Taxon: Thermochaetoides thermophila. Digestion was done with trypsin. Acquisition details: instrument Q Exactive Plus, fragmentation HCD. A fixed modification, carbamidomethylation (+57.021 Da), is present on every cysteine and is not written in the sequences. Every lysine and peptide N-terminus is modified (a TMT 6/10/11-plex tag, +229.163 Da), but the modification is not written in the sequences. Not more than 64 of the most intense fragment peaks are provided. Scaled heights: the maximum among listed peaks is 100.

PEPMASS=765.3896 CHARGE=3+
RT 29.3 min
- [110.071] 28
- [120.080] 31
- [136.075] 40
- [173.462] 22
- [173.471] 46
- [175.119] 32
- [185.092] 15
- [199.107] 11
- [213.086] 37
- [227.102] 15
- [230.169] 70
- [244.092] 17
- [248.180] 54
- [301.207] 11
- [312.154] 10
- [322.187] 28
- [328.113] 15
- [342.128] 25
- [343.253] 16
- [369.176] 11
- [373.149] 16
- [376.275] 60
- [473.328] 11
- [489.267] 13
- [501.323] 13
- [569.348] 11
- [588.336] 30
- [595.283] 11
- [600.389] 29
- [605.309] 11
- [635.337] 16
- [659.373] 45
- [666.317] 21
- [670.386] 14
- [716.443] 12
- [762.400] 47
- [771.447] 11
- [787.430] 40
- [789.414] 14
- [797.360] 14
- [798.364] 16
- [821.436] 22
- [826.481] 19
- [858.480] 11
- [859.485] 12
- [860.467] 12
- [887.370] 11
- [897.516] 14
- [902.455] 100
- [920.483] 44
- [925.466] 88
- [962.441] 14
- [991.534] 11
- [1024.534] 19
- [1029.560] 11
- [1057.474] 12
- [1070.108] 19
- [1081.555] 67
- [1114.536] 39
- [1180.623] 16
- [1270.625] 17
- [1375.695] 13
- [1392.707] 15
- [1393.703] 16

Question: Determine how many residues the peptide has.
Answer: The peptide is 18 residues long.

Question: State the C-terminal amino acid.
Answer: Residue: arginine (R).

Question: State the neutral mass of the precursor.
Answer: 2293.147 Da, the result of (m/z minus 1.00728) times 3.

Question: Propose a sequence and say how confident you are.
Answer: VCVAQDPDVGVYGFVFHR (firm, 99%)

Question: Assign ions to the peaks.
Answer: 110.071 (imm. H) | 120.080 (imm. F) | 136.075 (imm. Y) | 175.119 (y(1)+) | 185.092 (DP-CO internal) | 213.086 (DP internal) | 230.169 (cleaved tag) | 244.092 (QD internal) | 312.154 (PDV internal) | 328.113 (DPD internal) | 369.176 (PDVG internal) | 489.267 (b(2)+) | 588.336 (b(3)+) | 659.373 (b(4)+) | 762.400 (y(6)+) | 787.430 (b(5)+) | 902.455 (b(6)+) | 925.466 (y(7)+) | 1024.534 (y(8)+) | 1081.555 (y(9)+) | 1114.536 (b(8)+) | 1180.623 (y(10)+) | 1270.625 (b(10)+) | 1392.707 (y(12)+) | 1393.703 (y(12)+ M+1)

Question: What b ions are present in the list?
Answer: b2, b3, b4, b5, b6, b8 and b10.

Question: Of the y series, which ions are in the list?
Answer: y1, y6, y7, y8, y9, y10 and y12.

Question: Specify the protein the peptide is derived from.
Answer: Calcium-dependent cysteine-type endopeptidase-like protein (CTHT_0052240, G0SDL8, Chaetomium thermophilum), residues 286 to 303.